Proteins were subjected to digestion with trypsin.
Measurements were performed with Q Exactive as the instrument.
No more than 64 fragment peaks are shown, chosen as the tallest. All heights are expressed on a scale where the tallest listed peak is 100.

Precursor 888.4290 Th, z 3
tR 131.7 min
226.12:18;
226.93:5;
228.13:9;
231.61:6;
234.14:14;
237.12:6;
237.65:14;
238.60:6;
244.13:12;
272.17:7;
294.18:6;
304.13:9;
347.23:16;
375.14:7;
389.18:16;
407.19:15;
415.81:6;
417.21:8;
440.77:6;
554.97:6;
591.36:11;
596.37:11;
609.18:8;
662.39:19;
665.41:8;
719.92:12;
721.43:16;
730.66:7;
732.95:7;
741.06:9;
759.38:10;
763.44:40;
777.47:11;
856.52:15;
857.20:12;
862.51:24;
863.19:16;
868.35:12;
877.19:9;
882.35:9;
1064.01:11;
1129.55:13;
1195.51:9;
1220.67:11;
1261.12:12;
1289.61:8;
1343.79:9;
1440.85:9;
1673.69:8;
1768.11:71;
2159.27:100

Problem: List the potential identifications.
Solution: [Carbamyl]-VTYMEEERNFTTEQVTAMLLSK
Match confidence: fairly high

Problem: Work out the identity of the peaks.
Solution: {"226.12": "b_2-18", "234.14": "y_2", "244.13": "b_2", "304.13": "TAM internal", "347.23": "y_3", "389.18": "b_3-18", "407.19": "b_3", "417.21": "TAML internal", "591.36": "y_5", "662.39": "y_6", "763.44": "y_7", "862.51": "y_8", "1195.51": "b_9", "1220.67": "y_11", "1261.12": "y_21^2+", "1673.69": "b_13"}

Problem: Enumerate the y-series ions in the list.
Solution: y2, y3, y5, y6, y7, y8, y11 and y21.

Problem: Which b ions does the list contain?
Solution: b2, b3, b9 and b13.

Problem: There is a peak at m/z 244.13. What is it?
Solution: For m/z 244.13, the assignment is b_2: the first 2 residues (VT), charge 1+.

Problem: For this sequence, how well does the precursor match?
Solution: The theoretical m/z is 888.4279, which gives an error of +1.2 ppm.